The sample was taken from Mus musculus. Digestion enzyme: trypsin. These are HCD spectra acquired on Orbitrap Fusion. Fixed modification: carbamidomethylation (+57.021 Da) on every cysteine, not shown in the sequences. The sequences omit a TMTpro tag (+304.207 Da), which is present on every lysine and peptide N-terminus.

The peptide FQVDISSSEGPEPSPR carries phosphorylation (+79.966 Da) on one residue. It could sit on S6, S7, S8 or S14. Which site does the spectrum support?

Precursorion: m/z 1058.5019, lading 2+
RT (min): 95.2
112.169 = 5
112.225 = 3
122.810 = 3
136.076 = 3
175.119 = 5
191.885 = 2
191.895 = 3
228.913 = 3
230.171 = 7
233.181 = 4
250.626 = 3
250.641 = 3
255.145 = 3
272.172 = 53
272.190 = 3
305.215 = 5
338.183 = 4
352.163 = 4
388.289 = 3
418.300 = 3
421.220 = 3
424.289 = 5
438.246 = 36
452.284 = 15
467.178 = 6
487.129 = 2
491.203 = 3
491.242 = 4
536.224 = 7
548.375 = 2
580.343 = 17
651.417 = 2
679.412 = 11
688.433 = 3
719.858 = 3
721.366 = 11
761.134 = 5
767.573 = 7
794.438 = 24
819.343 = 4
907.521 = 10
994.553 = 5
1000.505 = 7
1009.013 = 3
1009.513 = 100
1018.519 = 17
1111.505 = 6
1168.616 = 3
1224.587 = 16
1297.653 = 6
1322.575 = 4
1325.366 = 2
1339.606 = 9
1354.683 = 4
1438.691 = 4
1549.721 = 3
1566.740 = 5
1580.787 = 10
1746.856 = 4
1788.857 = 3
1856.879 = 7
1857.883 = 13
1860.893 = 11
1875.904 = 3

Putting the modification on S14 matches y4 at 536.224, b9 at 1297.653 and b12 at 1580.787; putting it on S8 does not. Agreement with y4 at 536.224, b9 at 1297.653 and b12 at 1580.787 is found for S14 but not for S7. What is seen for y4 at 536.224, b9 at 1297.653 and b12 at 1580.787 fits S14 and does not fit S6. The peptide is FQVDISSSEGPEPS[Phospho]PR, with the modification on S14.

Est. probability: 99%
Matched peaks:
175.12 y1
255.15 y2-17
272.17 y2
305.22 cleaved tag
424.29 a1
438.25 y4-98
452.28 b1
536.22 y4
580.34 b2
651.42 a3
679.41 b3
721.37 y7-98
794.44 b4
819.34 y7
907.52 b5
994.55 b6
1009.51 precursor-98^2
1111.51 y11-98
1168.62 b8
1224.59 y12-98
1297.65 b9
1322.58 y12
1339.61 y13-98
1354.68 b10
1438.69 y14-98
1566.74 y15-98
1580.79 b12
1746.86 b14-98